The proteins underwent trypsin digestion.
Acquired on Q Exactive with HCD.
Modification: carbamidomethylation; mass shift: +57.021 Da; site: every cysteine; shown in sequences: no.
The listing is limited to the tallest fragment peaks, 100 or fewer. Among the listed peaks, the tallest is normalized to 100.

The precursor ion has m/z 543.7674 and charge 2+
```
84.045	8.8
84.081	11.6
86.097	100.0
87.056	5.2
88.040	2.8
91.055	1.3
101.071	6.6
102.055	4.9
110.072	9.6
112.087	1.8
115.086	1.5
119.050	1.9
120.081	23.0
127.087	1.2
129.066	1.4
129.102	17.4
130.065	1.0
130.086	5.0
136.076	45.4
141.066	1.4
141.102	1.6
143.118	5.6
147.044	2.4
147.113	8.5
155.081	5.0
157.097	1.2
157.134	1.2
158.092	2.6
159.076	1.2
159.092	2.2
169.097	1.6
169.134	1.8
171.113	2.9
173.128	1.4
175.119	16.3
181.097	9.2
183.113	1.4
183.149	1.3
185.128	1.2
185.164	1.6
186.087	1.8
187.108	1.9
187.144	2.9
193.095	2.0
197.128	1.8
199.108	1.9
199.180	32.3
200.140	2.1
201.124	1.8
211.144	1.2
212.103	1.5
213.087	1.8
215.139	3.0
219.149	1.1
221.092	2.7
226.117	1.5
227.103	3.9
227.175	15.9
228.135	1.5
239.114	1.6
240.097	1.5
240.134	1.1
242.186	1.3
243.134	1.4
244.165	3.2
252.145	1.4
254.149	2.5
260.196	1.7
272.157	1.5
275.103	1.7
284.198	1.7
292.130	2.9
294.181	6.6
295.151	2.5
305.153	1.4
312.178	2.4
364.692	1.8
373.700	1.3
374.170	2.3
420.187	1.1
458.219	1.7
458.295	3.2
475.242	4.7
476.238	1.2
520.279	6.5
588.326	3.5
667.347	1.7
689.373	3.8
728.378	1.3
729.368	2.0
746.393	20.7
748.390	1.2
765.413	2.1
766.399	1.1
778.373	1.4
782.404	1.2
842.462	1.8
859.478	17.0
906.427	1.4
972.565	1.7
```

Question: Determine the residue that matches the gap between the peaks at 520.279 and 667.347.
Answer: The spacing comes out at 147.068. That corresponds to phenylalanine (F), residue mass 147.068.

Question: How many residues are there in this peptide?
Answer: The peptide has 8 residues.

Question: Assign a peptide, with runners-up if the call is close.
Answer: YQQFPEFK
Probability: 98%

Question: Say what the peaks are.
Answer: 84.045 is imm E-H2O | 84.081 is imm K-NH3 | 101.071 is imm Q | 102.055 is imm E | 120.081 is imm F | 129.102 is y1-H2O | 130.086 is y1-NH3 | 136.076 is imm Y | 147.113 is y1 | 275.103 is b2-NH3 | 292.130 is b2 | 294.181 is y2 | 420.187 is b3 | 520.279 is y4 | 667.347 is y5 | 778.373 is y6-NH3 | 906.427 is y7-NH3
Likely co-fragmented peptide: LLIGTLYHR [z=2] - 175.119 is y1 | 227.175 is b2 | 312.178 is y2 | 475.242 is y3 | 588.326 is y4 | 689.373 is y5 | 746.393 is y6 | 859.478 is y7 | 972.565 is y8